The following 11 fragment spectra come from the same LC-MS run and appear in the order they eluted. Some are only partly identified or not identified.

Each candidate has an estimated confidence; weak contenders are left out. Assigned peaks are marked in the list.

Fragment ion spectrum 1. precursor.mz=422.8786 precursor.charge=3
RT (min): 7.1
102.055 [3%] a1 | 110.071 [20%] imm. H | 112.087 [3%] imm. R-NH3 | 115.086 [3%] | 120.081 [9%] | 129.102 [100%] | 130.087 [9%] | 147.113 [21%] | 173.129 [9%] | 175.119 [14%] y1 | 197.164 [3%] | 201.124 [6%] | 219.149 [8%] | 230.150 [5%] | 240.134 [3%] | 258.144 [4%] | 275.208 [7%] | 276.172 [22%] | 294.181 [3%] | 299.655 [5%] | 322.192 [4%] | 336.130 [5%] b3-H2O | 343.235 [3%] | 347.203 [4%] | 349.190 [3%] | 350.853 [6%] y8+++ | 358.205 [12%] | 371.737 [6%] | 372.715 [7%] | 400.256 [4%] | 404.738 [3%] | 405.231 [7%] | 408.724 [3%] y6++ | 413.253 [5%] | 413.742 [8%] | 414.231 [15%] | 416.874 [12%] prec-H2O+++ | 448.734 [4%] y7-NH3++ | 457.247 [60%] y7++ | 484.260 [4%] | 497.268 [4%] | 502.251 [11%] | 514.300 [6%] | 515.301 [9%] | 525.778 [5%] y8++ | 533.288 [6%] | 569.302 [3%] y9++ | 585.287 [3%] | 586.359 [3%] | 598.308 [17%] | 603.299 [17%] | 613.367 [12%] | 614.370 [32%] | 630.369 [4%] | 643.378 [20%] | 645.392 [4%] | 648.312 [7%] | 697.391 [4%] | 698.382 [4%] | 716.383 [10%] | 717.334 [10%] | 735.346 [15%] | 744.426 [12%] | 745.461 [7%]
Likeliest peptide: ESHPLERNER (fairly high, 85%)
Observed mass: 1265.614 Da
Order not fixed by the main ion series: L5-E9

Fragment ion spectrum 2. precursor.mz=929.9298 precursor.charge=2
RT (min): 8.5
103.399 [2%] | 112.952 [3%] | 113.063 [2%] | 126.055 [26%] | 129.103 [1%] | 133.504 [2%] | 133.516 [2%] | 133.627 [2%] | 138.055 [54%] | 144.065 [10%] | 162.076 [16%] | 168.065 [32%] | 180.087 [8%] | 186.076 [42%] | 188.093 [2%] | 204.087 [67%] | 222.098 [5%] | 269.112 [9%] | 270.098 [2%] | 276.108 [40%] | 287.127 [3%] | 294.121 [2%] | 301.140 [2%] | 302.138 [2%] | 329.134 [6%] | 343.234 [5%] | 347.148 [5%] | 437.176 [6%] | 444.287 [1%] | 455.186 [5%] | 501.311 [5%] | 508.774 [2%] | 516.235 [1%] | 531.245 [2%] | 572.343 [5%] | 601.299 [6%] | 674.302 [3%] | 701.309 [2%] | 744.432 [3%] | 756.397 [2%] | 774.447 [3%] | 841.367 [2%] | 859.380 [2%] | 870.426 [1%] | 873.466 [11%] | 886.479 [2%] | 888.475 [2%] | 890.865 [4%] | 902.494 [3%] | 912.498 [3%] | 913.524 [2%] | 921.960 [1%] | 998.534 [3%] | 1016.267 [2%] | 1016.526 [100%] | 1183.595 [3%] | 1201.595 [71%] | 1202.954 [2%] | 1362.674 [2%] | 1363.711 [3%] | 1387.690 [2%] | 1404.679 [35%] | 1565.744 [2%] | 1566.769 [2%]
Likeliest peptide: unknown
Observed mass: 1857.845 Da

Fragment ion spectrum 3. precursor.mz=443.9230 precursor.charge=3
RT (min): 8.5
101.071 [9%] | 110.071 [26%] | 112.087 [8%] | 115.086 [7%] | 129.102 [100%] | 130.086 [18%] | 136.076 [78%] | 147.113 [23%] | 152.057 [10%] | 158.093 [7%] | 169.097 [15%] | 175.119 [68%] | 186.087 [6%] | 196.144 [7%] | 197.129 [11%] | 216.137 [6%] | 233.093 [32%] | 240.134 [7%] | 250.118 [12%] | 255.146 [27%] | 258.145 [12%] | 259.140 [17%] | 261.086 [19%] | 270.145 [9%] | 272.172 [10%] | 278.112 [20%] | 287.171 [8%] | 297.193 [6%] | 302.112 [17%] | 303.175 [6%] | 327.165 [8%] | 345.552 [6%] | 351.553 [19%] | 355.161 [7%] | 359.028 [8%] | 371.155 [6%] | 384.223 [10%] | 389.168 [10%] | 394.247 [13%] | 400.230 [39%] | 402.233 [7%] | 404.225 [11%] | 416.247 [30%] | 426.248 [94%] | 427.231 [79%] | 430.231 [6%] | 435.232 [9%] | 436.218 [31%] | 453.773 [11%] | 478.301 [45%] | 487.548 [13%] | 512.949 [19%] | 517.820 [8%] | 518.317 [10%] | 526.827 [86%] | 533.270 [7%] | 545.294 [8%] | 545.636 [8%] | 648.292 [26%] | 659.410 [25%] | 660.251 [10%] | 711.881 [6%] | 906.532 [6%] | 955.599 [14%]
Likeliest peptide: not identified
Observed mass: 1328.747 Da

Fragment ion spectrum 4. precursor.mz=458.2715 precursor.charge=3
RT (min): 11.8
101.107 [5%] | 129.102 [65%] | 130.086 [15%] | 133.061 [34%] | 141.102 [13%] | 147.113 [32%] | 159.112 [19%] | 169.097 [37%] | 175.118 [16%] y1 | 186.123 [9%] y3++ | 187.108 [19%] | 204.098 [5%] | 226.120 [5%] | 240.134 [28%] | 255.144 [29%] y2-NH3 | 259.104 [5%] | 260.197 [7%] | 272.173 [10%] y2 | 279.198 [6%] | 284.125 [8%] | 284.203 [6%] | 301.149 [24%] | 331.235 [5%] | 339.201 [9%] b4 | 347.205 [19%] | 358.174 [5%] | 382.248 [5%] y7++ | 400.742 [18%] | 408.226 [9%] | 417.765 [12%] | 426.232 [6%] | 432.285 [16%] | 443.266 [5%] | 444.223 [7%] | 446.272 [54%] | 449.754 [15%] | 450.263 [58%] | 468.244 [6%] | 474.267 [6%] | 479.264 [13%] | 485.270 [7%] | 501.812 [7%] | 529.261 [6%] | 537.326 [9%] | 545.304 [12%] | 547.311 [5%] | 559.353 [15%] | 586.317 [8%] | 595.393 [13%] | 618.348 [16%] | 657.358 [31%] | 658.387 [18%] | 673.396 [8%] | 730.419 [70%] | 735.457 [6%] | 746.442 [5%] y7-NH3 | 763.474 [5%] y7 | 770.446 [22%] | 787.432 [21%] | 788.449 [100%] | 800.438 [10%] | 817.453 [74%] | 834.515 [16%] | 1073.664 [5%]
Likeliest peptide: IPAGDGVPVPVVPR (low, 60%)
Observed mass: 1371.793 Da
Likely also present: VSGNIVATR, charge 2, m/z 458.76; its peaks: 187.108 (b2); 347.205 (y3); 358.174 (b4); 446.272 (y4); 559.353 (y5); 673.396 (y6); 730.419 (y7); 817.453 (y8)

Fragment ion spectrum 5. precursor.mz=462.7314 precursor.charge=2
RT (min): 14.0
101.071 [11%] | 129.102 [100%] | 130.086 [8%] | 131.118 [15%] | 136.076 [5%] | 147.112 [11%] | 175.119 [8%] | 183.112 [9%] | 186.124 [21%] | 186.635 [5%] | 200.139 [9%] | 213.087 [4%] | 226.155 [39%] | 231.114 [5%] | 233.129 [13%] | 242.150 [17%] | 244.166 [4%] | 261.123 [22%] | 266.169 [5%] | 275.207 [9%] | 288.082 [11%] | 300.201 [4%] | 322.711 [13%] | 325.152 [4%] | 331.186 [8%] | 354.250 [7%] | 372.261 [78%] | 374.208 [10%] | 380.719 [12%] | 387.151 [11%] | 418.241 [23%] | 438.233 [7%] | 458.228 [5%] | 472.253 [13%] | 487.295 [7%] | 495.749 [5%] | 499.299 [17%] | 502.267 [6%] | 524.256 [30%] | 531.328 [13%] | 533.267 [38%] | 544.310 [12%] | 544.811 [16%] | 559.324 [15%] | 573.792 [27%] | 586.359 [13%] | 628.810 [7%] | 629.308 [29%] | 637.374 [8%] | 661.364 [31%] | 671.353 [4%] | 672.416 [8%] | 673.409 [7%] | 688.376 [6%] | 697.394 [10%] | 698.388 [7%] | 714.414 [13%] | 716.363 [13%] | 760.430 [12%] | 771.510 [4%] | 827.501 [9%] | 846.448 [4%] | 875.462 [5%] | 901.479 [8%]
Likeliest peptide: none found
Observed mass: 923.448 Da
A peptide near this m/z would explain some peaks: IGKPYIQVDPKK, charge 3, m/z 462.61; its peaks: 147.112 (y1); 275.207 (y2); 372.261 (y3); 559.324 (b5); 586.359 (y5); 714.414 (y6); 827.501 (y7)

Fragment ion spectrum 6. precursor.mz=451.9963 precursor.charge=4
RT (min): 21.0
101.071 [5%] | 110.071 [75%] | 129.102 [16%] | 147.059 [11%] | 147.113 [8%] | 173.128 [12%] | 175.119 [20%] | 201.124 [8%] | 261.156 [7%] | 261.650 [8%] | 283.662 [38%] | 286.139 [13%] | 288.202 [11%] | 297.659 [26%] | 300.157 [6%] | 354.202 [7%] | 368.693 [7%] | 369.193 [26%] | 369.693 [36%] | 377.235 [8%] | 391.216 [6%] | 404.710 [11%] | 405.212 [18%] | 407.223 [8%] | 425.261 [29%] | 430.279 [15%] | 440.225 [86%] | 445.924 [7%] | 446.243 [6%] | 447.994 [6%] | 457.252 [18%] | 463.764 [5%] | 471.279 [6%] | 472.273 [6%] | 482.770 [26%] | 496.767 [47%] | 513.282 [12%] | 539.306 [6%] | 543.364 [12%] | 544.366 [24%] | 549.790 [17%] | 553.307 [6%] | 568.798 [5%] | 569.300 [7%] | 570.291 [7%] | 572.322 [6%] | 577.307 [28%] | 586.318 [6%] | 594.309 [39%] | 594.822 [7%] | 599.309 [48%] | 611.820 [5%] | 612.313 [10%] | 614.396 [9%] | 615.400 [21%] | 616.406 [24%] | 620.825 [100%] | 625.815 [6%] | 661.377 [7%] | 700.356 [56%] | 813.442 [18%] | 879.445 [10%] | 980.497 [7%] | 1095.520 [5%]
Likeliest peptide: none found
Observed mass: 1803.956 Da

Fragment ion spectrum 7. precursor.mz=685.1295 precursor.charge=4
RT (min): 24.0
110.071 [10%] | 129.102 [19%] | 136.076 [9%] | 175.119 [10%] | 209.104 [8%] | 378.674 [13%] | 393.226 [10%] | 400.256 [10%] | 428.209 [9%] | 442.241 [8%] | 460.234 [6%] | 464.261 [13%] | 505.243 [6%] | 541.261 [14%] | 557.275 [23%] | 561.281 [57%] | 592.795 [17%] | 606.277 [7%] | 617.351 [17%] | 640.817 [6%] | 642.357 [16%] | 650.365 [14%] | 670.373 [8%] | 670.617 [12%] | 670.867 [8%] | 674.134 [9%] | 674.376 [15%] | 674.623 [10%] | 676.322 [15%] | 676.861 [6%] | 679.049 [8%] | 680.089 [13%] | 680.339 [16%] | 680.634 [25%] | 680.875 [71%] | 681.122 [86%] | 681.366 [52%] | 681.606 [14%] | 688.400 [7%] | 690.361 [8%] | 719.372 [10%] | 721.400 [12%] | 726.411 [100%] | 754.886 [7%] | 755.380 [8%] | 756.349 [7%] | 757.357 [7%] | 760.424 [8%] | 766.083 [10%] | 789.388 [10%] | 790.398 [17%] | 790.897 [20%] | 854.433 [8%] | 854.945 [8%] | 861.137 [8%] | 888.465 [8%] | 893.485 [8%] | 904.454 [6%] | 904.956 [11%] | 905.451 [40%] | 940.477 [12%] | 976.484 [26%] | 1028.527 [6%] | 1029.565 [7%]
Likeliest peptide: unidentified
Observed mass: 2736.489 Da

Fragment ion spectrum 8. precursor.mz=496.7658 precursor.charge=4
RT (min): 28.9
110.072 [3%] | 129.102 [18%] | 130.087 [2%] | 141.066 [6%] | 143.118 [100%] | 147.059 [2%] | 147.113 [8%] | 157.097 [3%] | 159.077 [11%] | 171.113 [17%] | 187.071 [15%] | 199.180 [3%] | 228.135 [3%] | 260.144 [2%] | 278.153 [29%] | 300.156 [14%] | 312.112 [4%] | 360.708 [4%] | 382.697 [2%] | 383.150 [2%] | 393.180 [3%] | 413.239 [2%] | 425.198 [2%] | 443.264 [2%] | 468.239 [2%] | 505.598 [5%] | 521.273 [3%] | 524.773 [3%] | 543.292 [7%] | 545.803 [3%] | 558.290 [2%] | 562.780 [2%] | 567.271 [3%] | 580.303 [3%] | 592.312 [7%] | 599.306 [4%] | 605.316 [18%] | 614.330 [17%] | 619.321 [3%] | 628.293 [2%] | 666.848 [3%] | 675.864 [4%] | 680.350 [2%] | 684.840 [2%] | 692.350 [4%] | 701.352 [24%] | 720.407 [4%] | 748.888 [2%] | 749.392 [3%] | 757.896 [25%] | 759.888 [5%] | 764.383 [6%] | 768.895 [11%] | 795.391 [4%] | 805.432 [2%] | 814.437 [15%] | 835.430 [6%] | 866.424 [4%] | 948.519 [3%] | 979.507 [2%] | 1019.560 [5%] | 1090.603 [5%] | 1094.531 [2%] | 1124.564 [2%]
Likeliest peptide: unidentified
Observed mass: 1983.034 Da

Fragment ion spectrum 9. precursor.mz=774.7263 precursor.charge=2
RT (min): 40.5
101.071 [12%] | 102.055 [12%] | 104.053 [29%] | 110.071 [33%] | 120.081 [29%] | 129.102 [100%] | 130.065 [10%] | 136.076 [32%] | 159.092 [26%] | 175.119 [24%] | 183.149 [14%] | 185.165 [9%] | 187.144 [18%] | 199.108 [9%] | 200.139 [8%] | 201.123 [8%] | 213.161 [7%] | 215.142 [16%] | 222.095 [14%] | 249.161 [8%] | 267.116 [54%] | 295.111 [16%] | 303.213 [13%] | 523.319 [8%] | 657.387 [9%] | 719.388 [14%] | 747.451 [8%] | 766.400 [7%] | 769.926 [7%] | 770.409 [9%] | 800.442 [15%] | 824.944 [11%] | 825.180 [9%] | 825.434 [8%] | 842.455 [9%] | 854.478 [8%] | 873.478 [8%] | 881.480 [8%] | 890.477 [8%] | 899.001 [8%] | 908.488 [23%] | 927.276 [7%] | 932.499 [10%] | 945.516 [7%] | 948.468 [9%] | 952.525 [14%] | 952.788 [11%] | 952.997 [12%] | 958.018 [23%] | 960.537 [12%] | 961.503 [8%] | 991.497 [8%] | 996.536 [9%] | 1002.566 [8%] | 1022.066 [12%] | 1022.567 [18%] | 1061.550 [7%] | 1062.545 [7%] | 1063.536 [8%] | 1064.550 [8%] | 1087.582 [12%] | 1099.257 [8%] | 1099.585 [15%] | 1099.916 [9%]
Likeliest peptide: no peptide assigned
Observed mass: 1547.438 Da

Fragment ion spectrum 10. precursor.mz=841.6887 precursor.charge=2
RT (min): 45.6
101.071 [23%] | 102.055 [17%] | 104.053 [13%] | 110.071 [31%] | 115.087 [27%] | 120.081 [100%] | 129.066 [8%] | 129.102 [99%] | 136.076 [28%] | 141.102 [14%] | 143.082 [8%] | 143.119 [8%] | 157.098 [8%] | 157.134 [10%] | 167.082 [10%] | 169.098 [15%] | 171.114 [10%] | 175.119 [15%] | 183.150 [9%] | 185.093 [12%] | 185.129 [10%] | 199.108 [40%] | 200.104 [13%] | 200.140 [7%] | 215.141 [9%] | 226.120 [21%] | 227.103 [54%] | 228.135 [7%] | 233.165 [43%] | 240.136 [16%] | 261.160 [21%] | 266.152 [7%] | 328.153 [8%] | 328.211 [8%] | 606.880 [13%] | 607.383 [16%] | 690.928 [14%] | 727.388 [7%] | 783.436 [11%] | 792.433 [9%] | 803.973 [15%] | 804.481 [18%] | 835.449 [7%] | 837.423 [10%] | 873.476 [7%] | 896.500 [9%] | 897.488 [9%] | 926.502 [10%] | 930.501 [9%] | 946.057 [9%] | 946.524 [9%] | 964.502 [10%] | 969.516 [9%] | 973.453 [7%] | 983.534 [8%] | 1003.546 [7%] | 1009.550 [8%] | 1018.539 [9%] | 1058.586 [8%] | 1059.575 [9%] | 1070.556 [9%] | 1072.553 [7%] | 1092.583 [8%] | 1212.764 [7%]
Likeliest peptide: unidentified
Observed mass: 1681.363 Da

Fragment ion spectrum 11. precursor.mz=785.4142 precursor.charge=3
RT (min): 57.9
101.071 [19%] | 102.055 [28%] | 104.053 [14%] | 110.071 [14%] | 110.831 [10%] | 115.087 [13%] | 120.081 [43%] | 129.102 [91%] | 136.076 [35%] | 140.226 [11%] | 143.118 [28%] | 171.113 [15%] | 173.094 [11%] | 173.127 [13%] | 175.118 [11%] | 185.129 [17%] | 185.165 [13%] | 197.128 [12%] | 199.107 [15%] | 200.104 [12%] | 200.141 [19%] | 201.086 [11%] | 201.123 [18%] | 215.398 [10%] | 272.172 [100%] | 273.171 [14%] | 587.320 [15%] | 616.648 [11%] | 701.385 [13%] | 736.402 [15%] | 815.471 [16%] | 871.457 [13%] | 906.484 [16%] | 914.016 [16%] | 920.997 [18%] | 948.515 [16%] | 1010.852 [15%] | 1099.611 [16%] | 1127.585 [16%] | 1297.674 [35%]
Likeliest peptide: no confident match
Observed mass: 2353.221 Da

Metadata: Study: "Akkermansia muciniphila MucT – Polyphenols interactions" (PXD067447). The sample was sourced from Akkermansia muciniphila ATCC BAA-835. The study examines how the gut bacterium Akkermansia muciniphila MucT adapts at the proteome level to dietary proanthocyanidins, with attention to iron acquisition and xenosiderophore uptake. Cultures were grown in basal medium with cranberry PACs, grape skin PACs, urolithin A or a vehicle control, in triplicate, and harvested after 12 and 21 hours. Recorded for this sample: strain: MucT (ATCC BAA-835); material: cells; medium: basal medium; treatment: vehicle control; time: 12 h. Proteins were cut into peptides with trypsin. Instrument: Orbitrap Exploris 480, HCD.